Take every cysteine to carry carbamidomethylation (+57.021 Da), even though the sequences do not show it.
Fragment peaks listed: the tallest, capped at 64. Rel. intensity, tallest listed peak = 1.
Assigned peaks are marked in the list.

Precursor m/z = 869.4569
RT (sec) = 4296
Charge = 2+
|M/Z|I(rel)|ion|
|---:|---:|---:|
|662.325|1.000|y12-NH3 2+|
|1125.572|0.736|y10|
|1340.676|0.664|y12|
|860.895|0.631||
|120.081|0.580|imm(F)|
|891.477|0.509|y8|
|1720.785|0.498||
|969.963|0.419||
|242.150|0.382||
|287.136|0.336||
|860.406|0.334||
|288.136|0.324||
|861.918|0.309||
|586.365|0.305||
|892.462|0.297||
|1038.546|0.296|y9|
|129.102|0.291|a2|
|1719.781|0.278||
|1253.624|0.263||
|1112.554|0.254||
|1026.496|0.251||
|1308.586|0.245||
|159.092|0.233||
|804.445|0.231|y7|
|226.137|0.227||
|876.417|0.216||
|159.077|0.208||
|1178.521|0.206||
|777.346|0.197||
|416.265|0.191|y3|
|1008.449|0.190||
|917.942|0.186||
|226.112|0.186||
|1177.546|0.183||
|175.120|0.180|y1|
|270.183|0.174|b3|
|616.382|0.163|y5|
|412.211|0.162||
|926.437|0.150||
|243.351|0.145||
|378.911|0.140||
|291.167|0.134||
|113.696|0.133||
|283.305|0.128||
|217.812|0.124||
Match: GVLQSQSFSGMTVLQR (prob. 0.99)
Calculated mass: 1736.8880 Da; Intensity explained: 38%

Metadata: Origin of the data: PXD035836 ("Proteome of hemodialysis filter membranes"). organism=Homo sapiens. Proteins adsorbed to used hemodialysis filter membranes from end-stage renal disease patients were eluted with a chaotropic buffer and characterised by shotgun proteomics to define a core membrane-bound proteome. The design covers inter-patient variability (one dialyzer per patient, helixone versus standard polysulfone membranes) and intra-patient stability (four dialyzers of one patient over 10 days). Conditions of this sample: material: hemodialysis membrane eluate; clinical group: end stage renal disease; treatment: hemodialysis; extract: chaotropic buffer elution; time: day 9; method: Orbitrap Exploris 480 with FAIMS. Enzyme: trypsin. Dissociation method: HCD.